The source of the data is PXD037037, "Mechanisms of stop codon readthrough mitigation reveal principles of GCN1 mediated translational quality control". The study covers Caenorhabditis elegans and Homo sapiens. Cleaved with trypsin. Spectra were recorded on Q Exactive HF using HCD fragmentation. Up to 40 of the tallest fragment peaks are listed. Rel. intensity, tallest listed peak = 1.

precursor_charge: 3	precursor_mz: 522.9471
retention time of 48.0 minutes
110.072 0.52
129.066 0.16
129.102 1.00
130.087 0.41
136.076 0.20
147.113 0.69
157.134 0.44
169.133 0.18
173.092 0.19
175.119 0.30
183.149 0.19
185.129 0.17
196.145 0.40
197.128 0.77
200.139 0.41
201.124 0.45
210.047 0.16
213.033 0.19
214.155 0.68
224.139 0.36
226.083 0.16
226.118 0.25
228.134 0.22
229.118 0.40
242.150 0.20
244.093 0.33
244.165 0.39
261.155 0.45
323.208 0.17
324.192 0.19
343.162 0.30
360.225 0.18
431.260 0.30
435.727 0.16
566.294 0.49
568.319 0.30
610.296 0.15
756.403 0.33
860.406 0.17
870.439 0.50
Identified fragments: 147.113 = y1+ +K | 261.155 = y2+ +N | 360.225 = y3+ +V | 431.260 = y4+ +A | 568.319 = y5+ +H | 756.403 = y7+ +ST | 870.439 = y8+ +N | 435.727 = y8++ | 242.150 = b2+ +QL | 129.102 = y1-H2O+ | 130.087 = y1-NH3+ | 224.139 = b2-H2O+ | 323.208 = b3-H2O+ | 324.192 = b3-NH3+ | 566.294 = b5-H2O+ | 214.155 = a2+ | 200.139 = int NI-CO | 201.124 = int VE-CO | 226.083 = int EN-H2O | 228.134 = int NI | 229.118 = int VE | 244.093 = int EN | 343.162 = int VEN | 110.072 = imm. H
Putative peptide: QLVENINSTHAVNK, 99%
Mods: none
Formula: C66H111N21O23
Theoretical neutral mass: 1565.8162 Da
Intensity explained: 68%
Bond coverage: 8 of 13